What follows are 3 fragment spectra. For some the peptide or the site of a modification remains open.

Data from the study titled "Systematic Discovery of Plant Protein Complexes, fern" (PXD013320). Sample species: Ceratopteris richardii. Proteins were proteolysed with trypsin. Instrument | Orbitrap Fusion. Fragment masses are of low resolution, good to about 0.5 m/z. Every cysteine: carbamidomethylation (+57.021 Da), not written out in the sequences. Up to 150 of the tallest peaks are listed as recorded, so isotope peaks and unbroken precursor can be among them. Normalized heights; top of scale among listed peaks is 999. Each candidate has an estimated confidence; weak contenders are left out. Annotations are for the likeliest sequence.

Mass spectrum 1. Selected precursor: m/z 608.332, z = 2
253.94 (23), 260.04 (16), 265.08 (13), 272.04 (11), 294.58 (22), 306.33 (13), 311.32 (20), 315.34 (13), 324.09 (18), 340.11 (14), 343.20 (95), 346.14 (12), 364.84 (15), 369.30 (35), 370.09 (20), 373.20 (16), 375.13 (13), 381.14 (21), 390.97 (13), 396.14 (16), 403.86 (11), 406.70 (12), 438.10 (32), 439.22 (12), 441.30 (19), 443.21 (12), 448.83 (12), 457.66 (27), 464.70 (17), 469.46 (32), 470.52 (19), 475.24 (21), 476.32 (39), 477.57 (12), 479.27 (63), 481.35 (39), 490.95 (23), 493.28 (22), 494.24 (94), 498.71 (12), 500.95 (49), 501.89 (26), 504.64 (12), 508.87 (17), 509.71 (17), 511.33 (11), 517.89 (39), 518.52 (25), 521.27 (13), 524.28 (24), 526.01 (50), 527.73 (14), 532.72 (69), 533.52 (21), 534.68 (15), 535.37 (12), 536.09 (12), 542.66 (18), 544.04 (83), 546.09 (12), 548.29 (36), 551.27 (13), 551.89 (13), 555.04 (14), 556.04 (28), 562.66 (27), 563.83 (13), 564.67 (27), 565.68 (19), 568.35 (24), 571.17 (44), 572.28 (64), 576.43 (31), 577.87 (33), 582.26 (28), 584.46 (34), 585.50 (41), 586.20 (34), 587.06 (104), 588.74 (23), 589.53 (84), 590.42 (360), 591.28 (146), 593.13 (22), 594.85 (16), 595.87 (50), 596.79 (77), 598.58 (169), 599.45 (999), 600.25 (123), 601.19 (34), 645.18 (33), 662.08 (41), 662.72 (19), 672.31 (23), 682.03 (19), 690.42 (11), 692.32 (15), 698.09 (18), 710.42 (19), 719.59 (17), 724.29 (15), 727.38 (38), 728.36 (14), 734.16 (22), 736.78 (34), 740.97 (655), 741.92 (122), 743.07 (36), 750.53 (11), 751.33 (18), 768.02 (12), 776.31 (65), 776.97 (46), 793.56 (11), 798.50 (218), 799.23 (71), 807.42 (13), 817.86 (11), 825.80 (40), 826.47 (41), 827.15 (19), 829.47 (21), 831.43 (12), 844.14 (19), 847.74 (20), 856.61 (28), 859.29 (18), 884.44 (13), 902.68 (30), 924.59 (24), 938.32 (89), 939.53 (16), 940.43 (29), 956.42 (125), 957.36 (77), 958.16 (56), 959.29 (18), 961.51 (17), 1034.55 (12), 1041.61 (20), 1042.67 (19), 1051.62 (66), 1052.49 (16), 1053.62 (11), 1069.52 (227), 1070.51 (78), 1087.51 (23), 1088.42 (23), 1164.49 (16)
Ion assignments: p-H2O^2 = 599.45, b9 = 1069.52, b8 = 956.42, b8-H2O = 938.32, y9^2 = 544.04, b9 isotope = 1070.51, y6 = 727.38, b5 = 645.18, y8-NH3 = 940.43, y6 isotope = 728.36
Best match: EETERPTLIK
Posterior probability: 98%
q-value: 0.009; Protein match: transketolase (KP509_07G039000, A0A8T2UDM8); Order taken from the database: E2-E4, P6-L8

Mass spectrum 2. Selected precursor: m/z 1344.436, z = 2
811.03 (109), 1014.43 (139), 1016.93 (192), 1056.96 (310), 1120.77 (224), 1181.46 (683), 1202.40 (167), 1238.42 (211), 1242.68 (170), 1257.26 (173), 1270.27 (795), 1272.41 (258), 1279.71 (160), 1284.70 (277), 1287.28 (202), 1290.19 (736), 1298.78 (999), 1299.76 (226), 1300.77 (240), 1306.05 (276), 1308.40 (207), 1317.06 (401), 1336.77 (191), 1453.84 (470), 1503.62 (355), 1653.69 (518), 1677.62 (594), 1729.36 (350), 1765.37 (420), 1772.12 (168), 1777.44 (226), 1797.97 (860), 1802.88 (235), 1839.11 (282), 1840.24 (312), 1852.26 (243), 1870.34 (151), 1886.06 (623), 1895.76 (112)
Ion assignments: none
Best match: not identified

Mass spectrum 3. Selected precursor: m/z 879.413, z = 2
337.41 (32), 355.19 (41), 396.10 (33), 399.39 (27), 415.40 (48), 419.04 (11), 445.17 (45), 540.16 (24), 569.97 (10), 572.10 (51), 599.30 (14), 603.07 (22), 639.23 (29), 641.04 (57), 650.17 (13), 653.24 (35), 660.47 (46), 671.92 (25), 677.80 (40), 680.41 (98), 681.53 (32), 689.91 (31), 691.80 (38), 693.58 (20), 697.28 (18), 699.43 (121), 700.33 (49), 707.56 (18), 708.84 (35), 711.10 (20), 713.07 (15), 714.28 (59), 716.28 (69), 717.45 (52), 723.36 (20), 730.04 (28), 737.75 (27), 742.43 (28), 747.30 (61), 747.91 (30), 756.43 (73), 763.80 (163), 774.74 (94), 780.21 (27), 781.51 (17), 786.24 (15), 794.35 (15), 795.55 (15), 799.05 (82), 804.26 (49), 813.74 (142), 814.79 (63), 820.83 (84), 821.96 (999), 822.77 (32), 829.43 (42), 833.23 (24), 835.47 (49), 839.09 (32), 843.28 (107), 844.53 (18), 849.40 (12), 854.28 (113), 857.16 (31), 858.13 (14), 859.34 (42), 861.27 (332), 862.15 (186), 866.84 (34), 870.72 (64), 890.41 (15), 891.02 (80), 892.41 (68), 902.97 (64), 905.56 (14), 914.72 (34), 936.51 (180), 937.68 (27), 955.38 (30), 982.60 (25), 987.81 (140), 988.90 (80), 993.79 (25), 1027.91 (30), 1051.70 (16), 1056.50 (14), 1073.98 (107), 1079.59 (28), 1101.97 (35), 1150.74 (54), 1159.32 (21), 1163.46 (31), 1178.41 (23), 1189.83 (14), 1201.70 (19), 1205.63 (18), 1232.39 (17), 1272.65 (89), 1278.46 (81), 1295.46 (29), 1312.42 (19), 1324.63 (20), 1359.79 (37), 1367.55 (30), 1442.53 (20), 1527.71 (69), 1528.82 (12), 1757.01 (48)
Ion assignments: y15^2 = 821.96, y8 = 936.51, b14^2 = 763.80, y12^2 = 680.41, y11 = 1272.65, y14-H2O = 1527.71, b8-H2O = 804.26, y7 = 835.47, y4 = 445.17, y12 = 1359.79, b12-H2O = 1295.46, y8 isotope = 937.68
Best match: DPADSAQHTNLYNVGR
Posterior probability: 98%
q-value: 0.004; Protein match: non-specific serine/threonine protein kinase (KP509_02G067100, A0A8T2VAA6); Order taken from the database: P2-D4, A6-H8, N10-Y12, N13-V14, G15-R16